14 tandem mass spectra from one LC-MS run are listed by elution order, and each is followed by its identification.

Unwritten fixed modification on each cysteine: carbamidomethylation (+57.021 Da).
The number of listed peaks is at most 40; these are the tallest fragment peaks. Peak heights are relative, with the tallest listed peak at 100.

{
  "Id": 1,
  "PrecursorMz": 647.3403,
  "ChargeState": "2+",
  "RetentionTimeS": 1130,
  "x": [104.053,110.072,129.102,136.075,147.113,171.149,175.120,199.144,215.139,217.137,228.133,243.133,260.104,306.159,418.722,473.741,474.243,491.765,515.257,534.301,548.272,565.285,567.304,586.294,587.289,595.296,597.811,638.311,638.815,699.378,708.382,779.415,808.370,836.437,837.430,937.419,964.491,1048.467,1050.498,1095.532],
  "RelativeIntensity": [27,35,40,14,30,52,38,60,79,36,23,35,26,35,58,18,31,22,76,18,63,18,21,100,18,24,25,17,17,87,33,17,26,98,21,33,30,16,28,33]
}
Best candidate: VVMQHLAPNER
Certainty: 0.99
Alternative assignments: none close
Error: +0.1 ppm
Annotation: 586.294 (y5) | 836.437 (y7) | 699.378 (y6) | 515.257 (y4) | 548.272 (y9 2+) | 199.144 (b2) | 418.722 (y7 2+) | 171.149 (a2) | 175.120 (y1) | 110.072 (imm. H) | 1095.532 (y9) | 708.382 (b6) | 474.243 (y8-NH3 2+) | 964.491 (y8) | 104.053 (imm. M) | 260.104 (int(MQ)) | 597.811 (y10 2+) | 595.296 (b5) | 567.304 (a5) | 473.741 (y8-H2O 2+) | 779.415 (b7)

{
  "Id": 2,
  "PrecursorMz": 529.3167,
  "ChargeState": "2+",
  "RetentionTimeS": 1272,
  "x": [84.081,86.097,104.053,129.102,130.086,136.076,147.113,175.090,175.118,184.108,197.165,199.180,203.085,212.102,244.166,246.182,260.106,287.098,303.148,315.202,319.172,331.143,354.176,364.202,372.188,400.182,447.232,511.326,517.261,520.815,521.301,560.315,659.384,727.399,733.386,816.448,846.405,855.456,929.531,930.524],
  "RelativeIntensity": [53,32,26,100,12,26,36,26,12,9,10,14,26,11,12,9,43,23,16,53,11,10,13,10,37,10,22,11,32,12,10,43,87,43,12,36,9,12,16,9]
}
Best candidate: KIEVQDVVK
Certainty: 0.90
Alternative assignments: none close
Error: +0.9 ppm
Annotation: 129.102 (y1-H2O) | 84.081 (imm. K-NH3) | 147.113 (y1) | 816.448 (y7) | 86.097 (imm. L/I) | 929.531 (y8) | 130.086 (y1-NH3) | 246.182 (y2)

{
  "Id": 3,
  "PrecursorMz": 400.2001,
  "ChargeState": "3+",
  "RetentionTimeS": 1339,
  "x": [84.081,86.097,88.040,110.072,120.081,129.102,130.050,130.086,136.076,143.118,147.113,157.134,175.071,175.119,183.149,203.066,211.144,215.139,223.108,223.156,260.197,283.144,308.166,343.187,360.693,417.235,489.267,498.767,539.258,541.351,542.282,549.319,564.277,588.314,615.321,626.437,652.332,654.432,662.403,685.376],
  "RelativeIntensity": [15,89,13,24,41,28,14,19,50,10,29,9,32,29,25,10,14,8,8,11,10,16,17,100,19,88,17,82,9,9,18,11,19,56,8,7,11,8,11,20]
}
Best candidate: DSYLRPYER
Certainty: 0.99
Alternative assignments: none close
Error: +0.5 ppm
Annotation: 86.097 (imm. L/I) | 417.235 (y6 2+) | 498.767 (y7 2+) | 136.076 (imm. Y) | 175.071 (a2) | 175.119 (y1) | 564.277 (y4) | 360.693 (y5 2+) | 542.282 (y8 2+) | 88.040 (a1) | 203.066 (b2)

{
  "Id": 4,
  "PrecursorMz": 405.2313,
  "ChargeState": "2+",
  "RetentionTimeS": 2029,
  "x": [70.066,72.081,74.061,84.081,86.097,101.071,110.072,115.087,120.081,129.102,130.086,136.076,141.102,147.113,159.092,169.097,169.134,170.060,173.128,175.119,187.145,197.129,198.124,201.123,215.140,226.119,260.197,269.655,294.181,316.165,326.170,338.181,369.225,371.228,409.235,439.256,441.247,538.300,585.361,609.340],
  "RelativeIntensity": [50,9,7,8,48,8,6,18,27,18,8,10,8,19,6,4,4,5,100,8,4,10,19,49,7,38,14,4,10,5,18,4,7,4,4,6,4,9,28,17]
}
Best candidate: TVAPFFK
Certainty: 0.99
Alternative assignments: none close
Error: -0.3 ppm
Annotation: 173.128 (a2) | 70.066 (imm. P) | 201.123 (b2) | 120.081 (imm. F) | 147.113 (y1) | 129.102 (y1-H2O) | 609.340 (y5) | 294.181 (y2) | 72.081 (imm. V) | 538.300 (y4) | 130.086 (y1-NH3) | 84.081 (imm. K-NH3) | 141.102 (int(AP-CO)) | 74.061 (a1) | 316.165 (int(APF)) | 269.655 (y4 2+) | 169.097 (int(AP)) | 441.247 (y3)

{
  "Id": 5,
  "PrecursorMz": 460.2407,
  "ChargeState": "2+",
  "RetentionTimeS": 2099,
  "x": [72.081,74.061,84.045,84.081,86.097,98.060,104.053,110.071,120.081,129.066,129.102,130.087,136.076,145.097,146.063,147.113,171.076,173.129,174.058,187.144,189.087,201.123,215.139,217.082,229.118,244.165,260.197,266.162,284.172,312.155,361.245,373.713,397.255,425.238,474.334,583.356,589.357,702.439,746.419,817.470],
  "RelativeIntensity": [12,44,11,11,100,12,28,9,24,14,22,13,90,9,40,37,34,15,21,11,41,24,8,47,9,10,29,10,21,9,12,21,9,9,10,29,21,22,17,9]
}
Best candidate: (+42.01)-MYSVLHK
Certainty: 0.99
Alternative assignments: none close
Error: +3.8 ppm
Annotation: 86.097 (imm. L/I) | 136.076 (imm. Y) | 146.063 (a1) | 147.113 (y1) | 583.356 (y5) | 104.053 (imm. M) | 129.102 (y1-H2O) | 284.172 (y2) | 174.058 (b1) | 373.713 (y6 2+) | 746.419 (y6) | 130.087 (y1-NH3) | 72.081 (imm. V) | 84.081 (imm. K-NH3) | 266.162 (y2-H2O) | 397.255 (y3) | 110.071 (imm. H)
Probably co-isolated: TDIDLTIK (2+, m/z 459.76): 217.082 (b2) | 260.197 (y2) | 361.245 (y3) | 589.357 (y5) | 702.439 (y6) | 817.470 (y7)

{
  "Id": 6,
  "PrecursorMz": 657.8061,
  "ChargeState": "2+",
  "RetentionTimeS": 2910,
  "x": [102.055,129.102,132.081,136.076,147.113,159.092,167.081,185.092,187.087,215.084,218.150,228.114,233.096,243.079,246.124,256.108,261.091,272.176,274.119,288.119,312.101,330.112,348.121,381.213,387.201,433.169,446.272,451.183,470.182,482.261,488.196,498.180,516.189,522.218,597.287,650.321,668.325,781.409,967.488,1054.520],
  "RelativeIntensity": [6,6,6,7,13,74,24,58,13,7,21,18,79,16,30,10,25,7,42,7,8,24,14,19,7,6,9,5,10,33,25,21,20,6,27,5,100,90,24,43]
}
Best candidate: EMSWLADTYAK
Certainty: 0.99
Alternative assignments: none close
Error: +1.1 ppm
Annotation: 668.325 (y6) | 781.409 (y7) | 233.096 (a2) | 159.092 (imm. W) | 1054.520 (y9) | 274.119 (int(SW)) | 482.261 (y4) | 246.124 (int(SW-CO)) | 597.287 (y5) | 261.091 (b2) | 330.112 (b3-H2O) | 967.488 (y8) | 218.150 (y2) | 516.189 (b4-H2O) | 381.213 (y3) | 243.079 (b2-H2O) | 348.121 (b3) | 147.113 (y1) | 256.108 (int(SW-H2O)) | 288.119 (int(ADT)) | 136.076 (imm. Y) | 387.201 (int(SWL)) | 129.102 (y1-H2O) | 102.055 (a1) | 451.183 (int(ADTY))

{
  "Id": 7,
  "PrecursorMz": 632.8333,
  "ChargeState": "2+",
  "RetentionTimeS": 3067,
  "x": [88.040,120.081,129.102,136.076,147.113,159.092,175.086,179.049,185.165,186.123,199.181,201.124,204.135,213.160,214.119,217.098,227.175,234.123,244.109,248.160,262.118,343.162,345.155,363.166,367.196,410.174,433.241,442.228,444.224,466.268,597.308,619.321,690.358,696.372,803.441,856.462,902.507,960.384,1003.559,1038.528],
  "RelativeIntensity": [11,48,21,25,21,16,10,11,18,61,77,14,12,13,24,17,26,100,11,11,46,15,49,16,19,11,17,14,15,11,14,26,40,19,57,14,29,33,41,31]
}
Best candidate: NFTVLAWNATK
Certainty: 0.90
Alternative assignments: none close
Error: -7.2 ppm
Annotation: 234.123 (a2) | 803.441 (y7) | 345.155 (b3-H2O) | 120.081 (imm. F) | 262.118 (b2) | 1003.559 (y9) | 690.358 (y6) | 902.507 (y8) | 619.321 (y5) | 129.102 (y1-H2O) | 147.113 (y1) | 185.165 (int(VL-CO)) | 433.241 (y4) | 159.092 (imm. W) | 363.166 (b3) | 444.224 (b4-H2O) | 201.124 (int(TV)) | 213.160 (int(VL)) | 248.160 (y2) | 244.109 (b2-H2O)

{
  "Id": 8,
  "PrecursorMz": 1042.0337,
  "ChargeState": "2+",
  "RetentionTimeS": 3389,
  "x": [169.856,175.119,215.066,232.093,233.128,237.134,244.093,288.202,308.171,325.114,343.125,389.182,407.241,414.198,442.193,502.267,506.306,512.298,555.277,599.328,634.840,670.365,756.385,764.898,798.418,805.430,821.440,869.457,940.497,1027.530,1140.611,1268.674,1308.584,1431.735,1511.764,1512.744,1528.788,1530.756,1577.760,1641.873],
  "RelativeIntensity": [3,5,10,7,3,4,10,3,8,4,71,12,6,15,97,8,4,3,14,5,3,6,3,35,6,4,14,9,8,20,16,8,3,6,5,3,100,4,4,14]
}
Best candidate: VHAVVGVLGDDTDPMVTVMK
Certainty: 0.90
Alternative assignments: none close
Error: +1.9 ppm
Annotation: 308.171 (b3) | 407.241 (b4) | 237.134 (b2) | 805.430 (y7) | 506.306 (b5) | 1577.760 (y15) | 1308.584 (y12)

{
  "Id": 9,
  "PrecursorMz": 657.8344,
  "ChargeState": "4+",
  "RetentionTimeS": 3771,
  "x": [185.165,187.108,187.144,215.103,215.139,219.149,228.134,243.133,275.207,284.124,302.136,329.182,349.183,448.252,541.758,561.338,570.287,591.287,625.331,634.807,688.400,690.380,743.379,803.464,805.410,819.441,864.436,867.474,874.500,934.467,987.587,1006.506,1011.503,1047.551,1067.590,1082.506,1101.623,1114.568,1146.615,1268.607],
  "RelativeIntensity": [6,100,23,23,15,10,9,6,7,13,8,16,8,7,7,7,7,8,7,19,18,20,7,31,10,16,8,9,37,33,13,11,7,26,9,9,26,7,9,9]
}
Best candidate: DVSVGGRPFYFQEVIDMGGEAVKK
Certainty: 0.90
Alternative assignments: none close
Error: +1.2 ppm
Annotation: 187.108 (a2) | 934.467 (y9) | 1047.551 (y10) | 215.103 (b2) | 688.400 (y7) | 819.441 (y8) | 284.124 (b3-H2O) | 805.410 (y22 3+) | 1146.615 (y11) | 302.136 (b3) | 743.379 (y20 3+) | 275.207 (y2) | 1114.568 (y20 2+)

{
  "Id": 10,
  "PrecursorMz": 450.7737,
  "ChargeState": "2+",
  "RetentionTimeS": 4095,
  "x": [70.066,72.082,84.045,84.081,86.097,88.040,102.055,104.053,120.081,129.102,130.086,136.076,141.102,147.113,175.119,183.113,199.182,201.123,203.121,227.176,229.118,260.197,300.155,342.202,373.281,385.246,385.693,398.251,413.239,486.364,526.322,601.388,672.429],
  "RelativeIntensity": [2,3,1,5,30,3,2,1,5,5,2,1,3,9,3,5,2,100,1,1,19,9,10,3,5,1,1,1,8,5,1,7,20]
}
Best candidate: DLADILLK
Certainty: 0.99
Alternative assignments: none close
Error: +0.1 ppm
Annotation: 201.123 (a2) | 86.097 (imm. L/I) | 672.429 (y6) | 229.118 (b2) | 300.155 (b3) | 260.197 (y2) | 147.113 (y1) | 413.239 (int(LADI)) | 601.388 (y5) | 373.281 (y3) | 129.102 (y1-H2O) | 84.081 (imm. K-NH3) | 486.364 (y4) | 88.040 (a1) | 342.202 (int(DIL)) | 130.086 (y1-NH3) | 199.182 (int(IL-CO)) | 227.176 (int(IL))

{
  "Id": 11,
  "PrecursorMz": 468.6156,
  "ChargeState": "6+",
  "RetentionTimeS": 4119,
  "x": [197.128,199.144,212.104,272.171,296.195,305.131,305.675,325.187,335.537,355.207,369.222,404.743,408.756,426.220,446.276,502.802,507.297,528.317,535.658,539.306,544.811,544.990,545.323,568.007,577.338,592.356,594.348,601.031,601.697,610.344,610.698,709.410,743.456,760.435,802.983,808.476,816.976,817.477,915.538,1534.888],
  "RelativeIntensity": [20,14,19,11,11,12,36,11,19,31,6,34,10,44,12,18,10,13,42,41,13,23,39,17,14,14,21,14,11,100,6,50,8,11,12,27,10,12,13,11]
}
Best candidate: GLPNILKHISNAVKFGIPVVVAINHR
Certainty: 0.90
Alternative assignments: none close
Error: +0.2 ppm
Annotation: 610.344 (y5) | 709.410 (y6) | 426.220 (y3) | 539.306 (y4) | 545.323 (b15 3+ 13C) | 305.675 (y5 2+) | 404.743 (y7 2+) | 355.207 (y6 2+) | 808.476 (y7) | 544.990 (b15 3+) | 594.348 (b11 2+) | 197.128 (int(PV)) | 212.104 (int(PN)) | 335.537 (y9 3+) | 502.802 (y9 2+) | 199.144 (int(VV)) | 528.317 (b10-H2O 2+) | 446.276 (int(AVKF)) | 817.477 (b15 2+ 13C) | 325.187 (int(LPN)) | 601.697 (b17 3+) | 296.195 (int(PVV)) | 816.976 (b15 2+) | 743.456 (b14 2+)

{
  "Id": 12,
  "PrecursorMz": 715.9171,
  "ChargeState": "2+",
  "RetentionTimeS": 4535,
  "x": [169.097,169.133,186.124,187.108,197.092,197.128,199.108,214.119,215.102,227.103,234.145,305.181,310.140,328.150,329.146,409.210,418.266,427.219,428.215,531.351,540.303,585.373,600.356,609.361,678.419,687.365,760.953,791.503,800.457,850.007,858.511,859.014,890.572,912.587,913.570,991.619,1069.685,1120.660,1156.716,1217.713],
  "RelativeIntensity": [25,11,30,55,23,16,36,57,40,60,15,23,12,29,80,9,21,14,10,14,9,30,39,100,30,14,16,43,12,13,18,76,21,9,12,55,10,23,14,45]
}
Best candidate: VNPETVLFIIASK
Certainty: 0.99
Alternative assignments: none close
Error: +1.1 ppm
Annotation: 609.361 (y11 2+) | 227.103 (int(PE)) | 214.119 (b2) | 991.619 (y9) | 1217.713 (y11) | 791.503 (y7) | 600.356 (y11-H2O 2+) | 199.108 (int(PE-CO)) | 678.419 (y6) | 186.124 (a2) | 328.150 (int(PET)) | 197.092 (b2-NH3) | 305.181 (y3) | 1120.660 (y10) | 890.572 (y8) | 418.266 (y4) | 234.145 (y2) | 531.351 (y5) | 427.219 (int(PETV)) | 310.140 (int(PET-H2O)) | 540.303 (int(PETVL))
Probably co-isolated: DVNVPVIGGHSGVTIIPLLSR (3+, m/z 715.08): 215.102 (b2) | 329.146 (b3) | 428.215 (b4) | 585.373 (y5) | 912.587 (y8)

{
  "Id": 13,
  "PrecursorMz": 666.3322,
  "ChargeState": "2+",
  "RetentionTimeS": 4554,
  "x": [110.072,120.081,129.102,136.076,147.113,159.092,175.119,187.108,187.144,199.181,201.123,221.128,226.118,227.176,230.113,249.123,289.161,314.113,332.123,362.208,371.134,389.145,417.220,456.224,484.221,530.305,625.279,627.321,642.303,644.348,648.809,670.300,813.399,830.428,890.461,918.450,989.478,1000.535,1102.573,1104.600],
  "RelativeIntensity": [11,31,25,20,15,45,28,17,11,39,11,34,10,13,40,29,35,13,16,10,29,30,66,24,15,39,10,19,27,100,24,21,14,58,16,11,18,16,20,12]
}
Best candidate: TGATELDNFHVK
Certainty: 0.90
Alternative assignments: none close
Error: -1.4 ppm
Annotation: 644.348 (y5) | 230.113 (b3) | 530.305 (y4) | 120.081 (imm. F) | 129.102 (y1-H2O) | 670.300 (b7-H2O) | 1102.573 (y9) | 627.321 (y5-NH3) | 147.113 (y1) | 110.072 (imm. H)

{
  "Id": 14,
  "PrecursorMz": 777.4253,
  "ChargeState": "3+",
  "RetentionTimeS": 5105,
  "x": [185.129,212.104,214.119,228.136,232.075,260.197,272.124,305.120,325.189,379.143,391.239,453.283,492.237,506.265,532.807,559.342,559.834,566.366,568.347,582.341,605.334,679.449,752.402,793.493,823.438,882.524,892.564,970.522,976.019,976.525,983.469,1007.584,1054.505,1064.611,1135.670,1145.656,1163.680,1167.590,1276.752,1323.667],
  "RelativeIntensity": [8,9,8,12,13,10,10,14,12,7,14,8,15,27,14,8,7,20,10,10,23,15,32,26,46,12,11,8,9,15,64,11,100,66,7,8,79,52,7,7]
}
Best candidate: KPNLILNVDGVIACAFVDMLK
Certainty: 0.99
Alternative assignments: none close
Error: +0.1 ppm
Annotation: 1054.505 (y9) | 1163.680 (b11) | 1064.611 (b10) | 983.469 (y8) | 1167.590 (y10) | 823.438 (y7) | 752.402 (y6) | 506.265 (y4) | 793.493 (b7) | 605.334 (y5) | 566.366 (b5) | 492.237 (y8 2+) | 679.449 (b6) | 391.239 (y3) | 532.807 (b10 2+) | 232.075 (int(AC)) | 325.189 (int(PNL)) | 228.136 (int(NL)) | 892.564 (b8) | 1007.584 (b9) | 260.197 (y2) | 272.124 (int(VDG)) | 582.341 (b11 2+) | 212.104 (int(PN)) | 453.283 (b4) | 970.522 (b18 2+) | 185.129 (int(IA)) | 214.119 (int(NV)) | 1145.656 (b11-H2O) | 1276.752 (b12) | 1323.667 (y12) | 379.143 (int(CAF))

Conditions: Sample species: Psylliodes chrysocephalus. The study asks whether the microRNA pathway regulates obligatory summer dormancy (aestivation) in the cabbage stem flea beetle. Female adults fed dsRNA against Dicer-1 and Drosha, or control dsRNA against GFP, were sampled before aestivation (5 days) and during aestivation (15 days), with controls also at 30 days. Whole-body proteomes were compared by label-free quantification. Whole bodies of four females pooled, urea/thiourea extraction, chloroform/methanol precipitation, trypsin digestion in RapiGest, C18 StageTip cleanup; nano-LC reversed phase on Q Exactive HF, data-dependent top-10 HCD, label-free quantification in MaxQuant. Recorded for this sample: material: whole body, adult females (pool of 4). Cleaved with trypsin. Fragmented using HCD.